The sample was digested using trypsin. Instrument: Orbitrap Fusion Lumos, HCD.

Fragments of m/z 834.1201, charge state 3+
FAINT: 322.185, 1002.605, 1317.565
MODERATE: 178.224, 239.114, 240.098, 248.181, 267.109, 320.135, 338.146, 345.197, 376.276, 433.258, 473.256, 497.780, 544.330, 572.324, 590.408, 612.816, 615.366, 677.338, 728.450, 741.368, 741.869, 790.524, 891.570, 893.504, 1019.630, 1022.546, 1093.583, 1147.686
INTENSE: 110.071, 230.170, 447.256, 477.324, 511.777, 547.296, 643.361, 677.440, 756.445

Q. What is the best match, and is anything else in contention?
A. (+229.16)-DQVAIHEAMEQQTISITK(+229.16) (99%)

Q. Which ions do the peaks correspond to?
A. 110.071 = imm H | 230.170 = whole tag | 239.114 = internal HE-CO | 267.109 = internal HE | 320.135 = internal HEA-H2O | 322.185 = internal AIH | 338.146 = internal HEA | 345.197 = b1 | 376.276 = y1 | 447.256 = b6++ | 473.256 = b2 | 477.324 = y2 | 511.777 = b7++ | 544.330 = a3 | 547.296 = b8++ | 572.324 = b3 | 590.408 = y3 | 612.816 = b9++ | 615.366 = a4 | 643.361 = b4 | 677.338 = b10++ | 677.440 = y4 | 728.450 = a5 | 741.368 = b11++ | 741.869 = b11++ M+1 | 756.445 = b5 | 790.524 = y5 | 891.570 = y6 | 893.504 = b6 | 1002.605 = y7-NH3 | 1019.630 = y7 | 1022.546 = b7 | 1093.583 = b8 | 1147.686 = y8

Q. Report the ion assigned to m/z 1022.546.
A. The signal at m/z 1022.546 corresponds to b7, namely the first 7 residues (DQVAIHE), charge 1+.

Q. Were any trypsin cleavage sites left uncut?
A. Count: 0.

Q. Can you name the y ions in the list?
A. y1, y2, y3, y4, y5, y6, y7 and y8.

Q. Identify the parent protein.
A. DNA replication licensing factor MCM6 (Mcm6, P97311), residues 469 to 486.